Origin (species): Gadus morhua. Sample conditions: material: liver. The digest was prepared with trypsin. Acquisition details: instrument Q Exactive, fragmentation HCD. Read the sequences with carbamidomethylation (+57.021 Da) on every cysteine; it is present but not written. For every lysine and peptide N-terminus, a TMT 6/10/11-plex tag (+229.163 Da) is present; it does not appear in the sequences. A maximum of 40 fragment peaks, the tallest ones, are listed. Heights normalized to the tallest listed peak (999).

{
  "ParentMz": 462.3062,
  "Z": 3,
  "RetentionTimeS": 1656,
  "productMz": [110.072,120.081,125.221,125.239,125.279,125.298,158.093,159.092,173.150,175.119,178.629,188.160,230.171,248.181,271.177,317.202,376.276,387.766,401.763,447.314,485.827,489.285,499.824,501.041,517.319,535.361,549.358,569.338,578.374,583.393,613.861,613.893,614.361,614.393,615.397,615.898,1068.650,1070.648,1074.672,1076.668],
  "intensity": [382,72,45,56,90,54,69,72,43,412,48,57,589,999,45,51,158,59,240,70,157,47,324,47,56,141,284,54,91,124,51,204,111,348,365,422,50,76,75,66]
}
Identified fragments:
175.119,y1
583.393,y5
317.202,b1
401.763,b3 2+
499.824,b5 2+
549.358,b6 2+
158.093,y1-NH3
271.177,y2-NH3
230.171,whole tag
Interpretation: SQKPVVIR
Chance of being right: 0.99
Elemental formula: C57[13C]8H115N15[15N]2O15; Calculated mass: 1383.8968 Da; Explained intensity: 32%; Bond coverage: 5 of 7; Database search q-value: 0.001; Source protein: Large ribosomal subunit protein eL28 (rpl28, A0A8C5F8L1); Position in protein: 120-127; Stretches of unproven order: Q2-K3, P4-V5